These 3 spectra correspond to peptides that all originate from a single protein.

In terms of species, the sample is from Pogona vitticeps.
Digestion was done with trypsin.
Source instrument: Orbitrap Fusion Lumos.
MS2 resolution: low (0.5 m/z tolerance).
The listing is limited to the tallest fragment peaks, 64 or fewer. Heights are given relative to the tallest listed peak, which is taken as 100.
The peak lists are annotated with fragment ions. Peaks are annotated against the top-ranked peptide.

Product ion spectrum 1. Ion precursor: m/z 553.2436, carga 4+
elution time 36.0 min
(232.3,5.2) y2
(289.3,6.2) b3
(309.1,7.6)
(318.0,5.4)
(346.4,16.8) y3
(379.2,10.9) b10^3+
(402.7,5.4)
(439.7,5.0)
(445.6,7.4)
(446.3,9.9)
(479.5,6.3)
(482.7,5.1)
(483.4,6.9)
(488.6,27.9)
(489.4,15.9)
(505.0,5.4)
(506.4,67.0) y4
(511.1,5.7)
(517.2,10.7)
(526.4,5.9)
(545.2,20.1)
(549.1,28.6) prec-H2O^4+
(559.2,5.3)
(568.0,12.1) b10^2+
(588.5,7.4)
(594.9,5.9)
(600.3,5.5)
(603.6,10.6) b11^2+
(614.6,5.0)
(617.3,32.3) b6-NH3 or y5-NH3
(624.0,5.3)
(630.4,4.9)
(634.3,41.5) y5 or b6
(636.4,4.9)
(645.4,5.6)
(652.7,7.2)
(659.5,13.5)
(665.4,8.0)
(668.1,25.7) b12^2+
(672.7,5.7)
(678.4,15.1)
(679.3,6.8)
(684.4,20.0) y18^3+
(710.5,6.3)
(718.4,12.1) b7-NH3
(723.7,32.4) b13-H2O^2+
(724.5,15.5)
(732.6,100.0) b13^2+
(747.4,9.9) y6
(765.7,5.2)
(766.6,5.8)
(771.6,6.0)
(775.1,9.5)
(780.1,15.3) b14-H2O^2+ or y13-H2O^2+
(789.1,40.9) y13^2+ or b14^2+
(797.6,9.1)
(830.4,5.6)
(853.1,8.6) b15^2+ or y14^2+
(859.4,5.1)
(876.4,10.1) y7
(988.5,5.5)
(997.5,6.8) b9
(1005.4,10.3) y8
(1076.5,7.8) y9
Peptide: C(+57.02)GAC(+57.02)GKTVYHAEEIQC(+57.02)NGR, 99%

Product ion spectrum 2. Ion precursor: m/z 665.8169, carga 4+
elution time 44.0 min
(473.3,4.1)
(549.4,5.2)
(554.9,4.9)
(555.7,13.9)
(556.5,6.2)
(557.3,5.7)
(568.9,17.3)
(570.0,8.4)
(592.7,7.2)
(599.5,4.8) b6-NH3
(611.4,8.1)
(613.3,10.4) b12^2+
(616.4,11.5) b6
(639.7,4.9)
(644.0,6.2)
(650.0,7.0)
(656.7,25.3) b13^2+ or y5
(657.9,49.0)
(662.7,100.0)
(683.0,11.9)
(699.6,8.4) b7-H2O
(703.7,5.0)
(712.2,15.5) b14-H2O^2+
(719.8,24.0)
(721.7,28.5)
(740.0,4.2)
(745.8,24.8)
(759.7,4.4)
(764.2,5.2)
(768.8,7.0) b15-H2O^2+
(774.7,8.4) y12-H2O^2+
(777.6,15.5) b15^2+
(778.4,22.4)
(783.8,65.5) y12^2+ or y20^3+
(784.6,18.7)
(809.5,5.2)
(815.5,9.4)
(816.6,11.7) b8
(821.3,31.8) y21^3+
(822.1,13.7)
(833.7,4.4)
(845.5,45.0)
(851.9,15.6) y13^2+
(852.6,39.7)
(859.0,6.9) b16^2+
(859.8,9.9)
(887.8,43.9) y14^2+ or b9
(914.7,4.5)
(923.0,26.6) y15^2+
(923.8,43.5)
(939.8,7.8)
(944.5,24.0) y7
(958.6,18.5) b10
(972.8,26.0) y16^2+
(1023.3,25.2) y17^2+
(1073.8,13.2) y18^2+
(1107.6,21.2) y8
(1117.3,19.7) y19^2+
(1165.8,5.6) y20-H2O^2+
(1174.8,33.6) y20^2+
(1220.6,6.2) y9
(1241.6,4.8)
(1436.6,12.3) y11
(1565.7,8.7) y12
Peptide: KALDSTTVAAHESEIYC(+57.02)KTC(+57.02)YGR, 99%

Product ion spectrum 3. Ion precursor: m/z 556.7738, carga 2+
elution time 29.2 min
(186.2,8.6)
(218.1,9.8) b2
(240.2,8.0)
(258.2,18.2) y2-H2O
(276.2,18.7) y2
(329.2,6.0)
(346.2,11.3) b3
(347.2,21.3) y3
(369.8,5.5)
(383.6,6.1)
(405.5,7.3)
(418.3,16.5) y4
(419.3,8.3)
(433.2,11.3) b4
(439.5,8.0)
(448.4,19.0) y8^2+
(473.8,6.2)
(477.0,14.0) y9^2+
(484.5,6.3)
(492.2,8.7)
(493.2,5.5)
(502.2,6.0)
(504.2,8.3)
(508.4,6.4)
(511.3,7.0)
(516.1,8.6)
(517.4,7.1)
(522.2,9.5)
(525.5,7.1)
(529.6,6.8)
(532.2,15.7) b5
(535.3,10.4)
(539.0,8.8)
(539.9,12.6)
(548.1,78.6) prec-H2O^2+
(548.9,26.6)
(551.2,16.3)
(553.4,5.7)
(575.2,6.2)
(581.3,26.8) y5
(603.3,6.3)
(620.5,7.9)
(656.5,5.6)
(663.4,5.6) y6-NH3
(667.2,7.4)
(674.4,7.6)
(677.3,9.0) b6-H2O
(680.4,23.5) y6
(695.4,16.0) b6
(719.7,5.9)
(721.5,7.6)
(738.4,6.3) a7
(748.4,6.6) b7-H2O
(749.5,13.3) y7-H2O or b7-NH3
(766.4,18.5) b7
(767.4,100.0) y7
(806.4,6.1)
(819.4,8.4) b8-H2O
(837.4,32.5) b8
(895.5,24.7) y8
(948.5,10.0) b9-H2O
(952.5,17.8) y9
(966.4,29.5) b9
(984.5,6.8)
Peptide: C(+57.02)GKSVYAAEK, 99%

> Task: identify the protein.
Cysteine and glycine-rich protein 3 (CSRP3, A0A6J0SQ70).

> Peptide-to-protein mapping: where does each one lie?
CGACGKTVYHAEEIQCNGR (10-28), KALDSTTVAAHESEIYCKTCYGR (42-64), CGKSVYAAEK (124-133).

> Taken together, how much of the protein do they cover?
Residues covered: 52; residues in the protein: 194; coverage: 27%.